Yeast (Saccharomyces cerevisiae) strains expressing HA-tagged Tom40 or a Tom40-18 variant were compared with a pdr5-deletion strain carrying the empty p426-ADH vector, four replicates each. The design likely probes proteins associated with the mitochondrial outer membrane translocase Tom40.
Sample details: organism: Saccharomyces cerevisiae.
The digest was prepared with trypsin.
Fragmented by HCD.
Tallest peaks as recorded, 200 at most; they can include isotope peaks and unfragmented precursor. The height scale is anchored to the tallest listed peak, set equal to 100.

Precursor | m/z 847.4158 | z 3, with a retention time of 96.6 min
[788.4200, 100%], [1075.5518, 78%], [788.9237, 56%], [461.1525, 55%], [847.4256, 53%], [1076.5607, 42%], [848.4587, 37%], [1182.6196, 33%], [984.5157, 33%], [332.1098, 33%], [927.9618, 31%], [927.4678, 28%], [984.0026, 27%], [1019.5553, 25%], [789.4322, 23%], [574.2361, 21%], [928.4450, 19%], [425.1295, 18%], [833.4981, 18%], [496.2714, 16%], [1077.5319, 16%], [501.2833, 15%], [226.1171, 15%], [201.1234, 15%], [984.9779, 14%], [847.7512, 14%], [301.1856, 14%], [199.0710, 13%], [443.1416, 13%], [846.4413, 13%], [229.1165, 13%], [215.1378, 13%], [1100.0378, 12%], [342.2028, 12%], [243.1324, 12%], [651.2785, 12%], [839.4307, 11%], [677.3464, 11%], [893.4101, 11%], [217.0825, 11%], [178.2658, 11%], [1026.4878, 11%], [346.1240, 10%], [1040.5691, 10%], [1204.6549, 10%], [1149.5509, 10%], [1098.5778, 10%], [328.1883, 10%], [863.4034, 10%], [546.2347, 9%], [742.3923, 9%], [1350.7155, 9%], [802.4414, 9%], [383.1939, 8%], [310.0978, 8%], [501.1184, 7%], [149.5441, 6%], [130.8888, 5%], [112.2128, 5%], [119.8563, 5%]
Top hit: (ac)-SSEDIIYDPQFKPVQGIYENR 90%
Elemental formula: C114H170N28O38
Mass error: +1.0 ppm
Intensity explained: 53%
Bond coverage: 8 of 20
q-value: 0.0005
Order not shown by the fragments: S1-S2, Y7-D8, P9-Q10, F11-K12, P13-R21
Annotated peaks: 199.0710 (b2-H2O); 201.1234 (internal-DI-CO); 217.0825 (b2); 226.1171 (internal-PQ); 229.1165 (internal-DI); 332.1098 (internal-SED); 342.2028 (internal-DII); 346.1240 (b3); 443.1416 (b4-H2O); 461.1525 (b4); 501.2833 (internal-PQFK); 574.2361 (b5); 788.4200 (y13++); 788.9237 (y13++ isotope); 789.4322 (y13++ 2nd isotope); 927.4678 (y15++); 927.9618 (y15++ isotope); 984.0026 (y16++); 1075.5518 (y9); 1076.5607 (y9 isotope); 1350.7155 (y11)